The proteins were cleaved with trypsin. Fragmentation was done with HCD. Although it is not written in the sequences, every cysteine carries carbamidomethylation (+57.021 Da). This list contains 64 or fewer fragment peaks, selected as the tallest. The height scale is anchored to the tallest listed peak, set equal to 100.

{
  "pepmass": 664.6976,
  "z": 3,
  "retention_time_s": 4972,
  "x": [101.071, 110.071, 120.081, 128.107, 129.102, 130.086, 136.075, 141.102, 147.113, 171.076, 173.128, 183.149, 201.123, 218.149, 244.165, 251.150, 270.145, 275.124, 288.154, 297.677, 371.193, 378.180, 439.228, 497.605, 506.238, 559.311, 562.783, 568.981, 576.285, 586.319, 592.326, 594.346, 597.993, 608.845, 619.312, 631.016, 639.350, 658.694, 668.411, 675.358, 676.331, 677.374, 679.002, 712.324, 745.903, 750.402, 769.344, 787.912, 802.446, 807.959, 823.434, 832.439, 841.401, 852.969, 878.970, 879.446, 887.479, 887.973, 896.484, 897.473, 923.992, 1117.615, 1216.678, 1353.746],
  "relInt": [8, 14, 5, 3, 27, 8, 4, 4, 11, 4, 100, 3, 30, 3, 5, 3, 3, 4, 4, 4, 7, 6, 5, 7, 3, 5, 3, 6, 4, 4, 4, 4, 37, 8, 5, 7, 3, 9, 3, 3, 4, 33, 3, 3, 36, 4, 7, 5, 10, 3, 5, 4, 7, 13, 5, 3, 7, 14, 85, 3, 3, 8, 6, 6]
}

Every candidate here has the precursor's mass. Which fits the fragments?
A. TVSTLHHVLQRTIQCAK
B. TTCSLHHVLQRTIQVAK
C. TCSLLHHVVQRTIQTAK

TVSTLHHVLQRTIQCAK, listed as A. Matched fragment ions of the b and y series: 19 for A, 3 for B and 3 for C.

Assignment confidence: 99%
Assignments: {"immonium Q": 101.071, "immonium H": 110.071, "y1-H2O": 129.102, "y1-NH3": 130.086, "y1": 147.113, "a2": 173.128, "b2": 201.123, "y2": 218.149, "int. LH": 251.150, "b3-H2O": 270.145, "int. HH": 275.124, "b3": 288.154, "b4-H2O": 371.193, "y3": 378.180, "int. STLH": 439.228, "y4": 506.238, "y9++": 559.311, "y14+++": 568.981, "y15+++": 597.993, "y10++": 608.845, "y16+++": 631.016, "b6": 639.350, "precursor-H2O+++": 658.694, "y11++": 677.374, "y12++": 745.903, "y13++": 802.446, "b14++": 807.959, "y14++": 852.969, "b15-H2O++": 878.970, "y15-H2O++": 887.479, "b15++": 887.973, "y15++": 896.484, "y9": 1117.615, "y10": 1216.678, "y11": 1353.746}